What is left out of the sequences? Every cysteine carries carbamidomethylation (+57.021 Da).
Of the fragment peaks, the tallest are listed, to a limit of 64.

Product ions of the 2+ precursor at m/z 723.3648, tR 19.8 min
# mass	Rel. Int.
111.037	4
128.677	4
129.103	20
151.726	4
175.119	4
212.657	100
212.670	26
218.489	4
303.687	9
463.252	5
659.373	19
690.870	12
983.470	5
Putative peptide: KEGNTEQPVQTSK
How sure: 0.60
Neutral mass: 1444.715 Da
Annotated peaks: 129.103: y1-H2O; 463.252: y4; 659.373: y6; 983.470: b9

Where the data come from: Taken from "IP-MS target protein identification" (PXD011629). Conditions of this sample: material: SDS-PAGE gel band of immunoprecipitate; treatment: immunoprecipitation with monoclonal antibody; extract: antibody pull-down, in-gel digest. enzyme=trypsin. Dissociation method: HCD.